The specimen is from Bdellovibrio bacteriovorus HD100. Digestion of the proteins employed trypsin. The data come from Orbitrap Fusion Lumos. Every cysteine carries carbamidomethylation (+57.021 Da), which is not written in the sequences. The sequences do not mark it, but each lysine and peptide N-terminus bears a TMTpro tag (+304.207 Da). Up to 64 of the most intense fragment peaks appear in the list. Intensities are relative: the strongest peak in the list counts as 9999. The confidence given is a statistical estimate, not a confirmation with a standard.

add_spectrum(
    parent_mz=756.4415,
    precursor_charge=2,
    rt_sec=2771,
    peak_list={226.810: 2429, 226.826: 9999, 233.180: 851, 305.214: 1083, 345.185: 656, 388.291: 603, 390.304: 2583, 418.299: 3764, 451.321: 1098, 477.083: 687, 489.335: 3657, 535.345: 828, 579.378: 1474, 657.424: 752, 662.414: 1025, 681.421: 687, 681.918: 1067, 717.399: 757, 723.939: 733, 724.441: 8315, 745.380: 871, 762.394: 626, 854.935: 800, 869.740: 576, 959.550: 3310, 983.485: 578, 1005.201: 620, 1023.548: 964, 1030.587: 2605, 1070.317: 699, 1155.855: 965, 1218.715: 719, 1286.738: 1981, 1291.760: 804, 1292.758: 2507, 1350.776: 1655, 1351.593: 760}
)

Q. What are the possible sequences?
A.
1. IAPAEM(ox)QK, probability 99%

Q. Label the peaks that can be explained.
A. precursor-CH4SO++ 724.441, b1 418.299, b2 489.335, y6-CH4SO 959.550, y7-CH4SO 1030.587, a1 390.304, y2 579.378, y1 451.321, tag ion 305.214, y3-CH4SO 662.414, y6 1023.548, b4 657.424

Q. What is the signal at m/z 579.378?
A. At m/z 579.378: y2, corresponding to the last 2 residues (QK), charge 1+.

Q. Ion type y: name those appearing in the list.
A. y1, y2 and y6.